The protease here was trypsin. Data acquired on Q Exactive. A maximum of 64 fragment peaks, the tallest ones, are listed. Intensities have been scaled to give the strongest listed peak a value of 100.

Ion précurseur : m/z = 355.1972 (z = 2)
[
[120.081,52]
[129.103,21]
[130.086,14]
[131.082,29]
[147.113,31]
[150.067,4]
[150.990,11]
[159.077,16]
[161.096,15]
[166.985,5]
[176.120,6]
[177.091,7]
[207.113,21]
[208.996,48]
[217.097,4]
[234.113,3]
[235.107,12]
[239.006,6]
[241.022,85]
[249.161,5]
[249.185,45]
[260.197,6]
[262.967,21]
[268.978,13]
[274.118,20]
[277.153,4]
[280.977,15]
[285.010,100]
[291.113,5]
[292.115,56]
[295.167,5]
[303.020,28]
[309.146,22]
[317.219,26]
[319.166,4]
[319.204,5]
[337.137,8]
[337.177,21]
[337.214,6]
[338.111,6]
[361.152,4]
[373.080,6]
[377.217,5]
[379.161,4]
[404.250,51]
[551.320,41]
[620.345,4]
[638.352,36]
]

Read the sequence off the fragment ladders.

The neutral mass is 708.380 Da for the 2+ precursor at m/z 355.1972.

y ladder, read from the C-terminal end, beginning with water plus a proton (19.018):
y1 147.113: +128.095 = K
y2 260.197: +113.084 = L/I
y3 317.219: +57.022 = G
y4 404.250: +87.031 = S
y5 551.320: +147.070 = F
y6 638.352: +87.032 = S
Last y ion to whole peptide (MH+): 71.04 = A

The peptide assignment is ASFSGLK, for which the calculated mass is 708.381 Da. Note that the steps do not separate L from I.

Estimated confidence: 99%
Fragment matches:
120.081,immonium F
129.103,y1-H2O
130.086,y1-NH3
131.082,a2
147.113,y1
159.077,b2
260.197,y2
317.219,y3
379.161,SFSG internal
404.250,y4
551.320,y5
620.345,y6-H2O
638.352,y6